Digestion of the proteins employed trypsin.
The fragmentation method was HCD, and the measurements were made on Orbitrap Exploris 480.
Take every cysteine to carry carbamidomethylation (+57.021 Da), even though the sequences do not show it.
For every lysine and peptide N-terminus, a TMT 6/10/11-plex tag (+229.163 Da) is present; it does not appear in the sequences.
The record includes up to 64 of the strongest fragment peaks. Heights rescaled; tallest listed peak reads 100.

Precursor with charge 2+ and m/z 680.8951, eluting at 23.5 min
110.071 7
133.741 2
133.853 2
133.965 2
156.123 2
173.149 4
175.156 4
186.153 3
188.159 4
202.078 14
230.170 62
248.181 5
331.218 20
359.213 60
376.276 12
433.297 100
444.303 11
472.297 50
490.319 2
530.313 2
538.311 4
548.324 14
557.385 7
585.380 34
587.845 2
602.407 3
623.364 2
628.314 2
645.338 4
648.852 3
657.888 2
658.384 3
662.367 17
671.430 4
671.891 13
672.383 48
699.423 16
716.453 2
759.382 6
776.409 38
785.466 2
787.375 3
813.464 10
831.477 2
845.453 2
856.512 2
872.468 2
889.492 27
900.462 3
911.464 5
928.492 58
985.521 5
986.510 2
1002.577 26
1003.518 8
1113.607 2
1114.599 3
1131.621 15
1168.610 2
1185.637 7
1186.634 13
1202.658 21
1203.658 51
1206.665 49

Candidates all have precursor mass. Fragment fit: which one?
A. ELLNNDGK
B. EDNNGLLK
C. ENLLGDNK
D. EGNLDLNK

Answer A: ELLNNDGK. Series b and y, matched ions: 14 for A, 4 for B, 7 for C and 5 for D.

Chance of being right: 0.99
Assigned peaks:
| m/z | ion |
|---|---|
| 230.170 | tag ion |
| 331.218 | a1 |
| 359.213 | b1 |
| 376.276 | y1 |
| 433.297 | y2 |
| 444.303 | a2 |
| 472.297 | b2 |
| 530.313 | y3-H2O |
| 548.324 | y3 |
| 557.385 | a3 |
| 585.380 | b3 |
| 645.338 | y4-NH3 |
| 662.367 | y4 |
| 671.430 | a4 |
| 671.891 | precursor-H2O^2+ |
| 672.383 | precursor-NH3^2+ |
| 699.423 | b4 |
| 759.382 | y5-NH3 |
| 776.409 | y5 |
| 785.466 | a5 |
| 813.464 | b5 |
| 872.468 | y6-NH3 |
| 889.492 | y6 |
| 911.464 | b6-NH3 |
| 928.492 | b6 |
| 985.521 | b7 |
| 1002.577 | y7 |